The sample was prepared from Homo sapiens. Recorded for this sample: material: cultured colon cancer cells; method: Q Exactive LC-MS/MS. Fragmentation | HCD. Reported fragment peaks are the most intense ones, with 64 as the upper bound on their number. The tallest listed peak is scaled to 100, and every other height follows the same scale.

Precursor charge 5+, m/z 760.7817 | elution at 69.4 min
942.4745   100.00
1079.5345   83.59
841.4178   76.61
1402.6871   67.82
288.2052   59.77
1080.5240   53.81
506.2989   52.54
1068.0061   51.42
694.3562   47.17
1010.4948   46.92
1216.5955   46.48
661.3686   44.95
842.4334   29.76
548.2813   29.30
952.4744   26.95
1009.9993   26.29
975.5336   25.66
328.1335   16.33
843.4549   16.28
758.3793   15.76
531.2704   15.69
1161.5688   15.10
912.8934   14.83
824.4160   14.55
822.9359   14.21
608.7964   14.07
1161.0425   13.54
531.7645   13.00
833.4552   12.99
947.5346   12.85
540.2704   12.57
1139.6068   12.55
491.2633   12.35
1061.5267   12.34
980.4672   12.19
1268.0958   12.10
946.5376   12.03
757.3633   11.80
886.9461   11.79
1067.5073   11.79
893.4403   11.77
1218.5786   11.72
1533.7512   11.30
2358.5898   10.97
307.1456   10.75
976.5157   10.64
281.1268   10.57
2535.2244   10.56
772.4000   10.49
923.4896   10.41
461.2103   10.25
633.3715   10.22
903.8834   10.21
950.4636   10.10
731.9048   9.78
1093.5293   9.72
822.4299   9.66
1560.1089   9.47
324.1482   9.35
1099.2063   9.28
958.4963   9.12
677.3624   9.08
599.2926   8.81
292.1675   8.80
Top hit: TLKYPIEHGIITNWDDMEKIWHHTFYNELR
P(correct): 0.99
Modifications: none; Elemental formula: C176H255N45O48S; Calculated monoisotopic mass: 3798.8617 Da; Mass error: +2.7 ppm; Intensity explained: 59%; Measured neutral mass: 3798.872 Da; Residues the ladder does not order: T1-Y4, P5-I11, T12-W14, Y26-E28, L29-R30
Annotated peaks: 288.21 (y(2)), 292.17 (internal KY), 324.15 (internal WH), 461.21 (internal WHH), 506.30 (b(4)), 531.27 (y(8)-H2O^2), 531.76 (y(8)-NH3^2), 540.27 (y(8)^2), 608.80 (y(9)^2), 633.37 (b(11)^2), 694.36 (y(5)), 731.90 (b(13)-H2O^2), 758.38 (y(11)^2), 822.43 (y(12)^2), 822.94 (y(12)^2 iso1), 841.42 (y(6)), 886.95 (y(13)^2), 942.47 (y(7)), 952.47 (y(14)^2), 1010.00 (y(15)^2), 1010.49 (y(15)^2 iso1), 1061.53 (y(8)-H2O), 1067.51 (y(16)^2), 1079.53 (y(8)), 1216.60 (y(9)), 1268.10 (y(19)^2), 1402.69 (y(10)), 1533.75 (y(24)-H2O^2)